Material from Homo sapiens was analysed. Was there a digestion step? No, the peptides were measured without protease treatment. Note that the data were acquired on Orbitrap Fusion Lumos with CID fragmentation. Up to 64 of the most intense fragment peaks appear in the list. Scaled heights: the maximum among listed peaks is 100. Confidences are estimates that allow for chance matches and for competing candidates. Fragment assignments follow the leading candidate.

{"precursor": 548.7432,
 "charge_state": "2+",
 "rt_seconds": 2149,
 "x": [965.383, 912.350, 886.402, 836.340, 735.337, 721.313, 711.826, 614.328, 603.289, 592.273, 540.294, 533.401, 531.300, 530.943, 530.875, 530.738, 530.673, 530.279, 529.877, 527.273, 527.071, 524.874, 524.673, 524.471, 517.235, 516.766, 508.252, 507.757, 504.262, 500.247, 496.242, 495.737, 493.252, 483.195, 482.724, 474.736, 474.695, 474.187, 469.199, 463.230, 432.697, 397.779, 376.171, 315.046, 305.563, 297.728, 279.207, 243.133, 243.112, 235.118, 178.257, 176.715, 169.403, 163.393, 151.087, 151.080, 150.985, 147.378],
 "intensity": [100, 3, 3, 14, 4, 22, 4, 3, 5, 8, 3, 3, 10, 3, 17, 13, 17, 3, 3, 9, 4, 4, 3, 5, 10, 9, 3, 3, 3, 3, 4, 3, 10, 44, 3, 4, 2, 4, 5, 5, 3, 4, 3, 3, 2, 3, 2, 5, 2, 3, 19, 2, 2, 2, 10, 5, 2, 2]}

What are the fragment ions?
y3 +DEL (376.171) | b2 +HP (235.118) | b4 +VE (463.230) | b5 +E (592.273) | b6 +E (721.313) | b7 +D (836.340) | b8 +E (965.383) | b8²⁺ (483.195) | y2-H2O (243.133) | b8-H2O²⁺ (474.187)

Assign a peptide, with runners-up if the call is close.
HPVEEEDEL, confident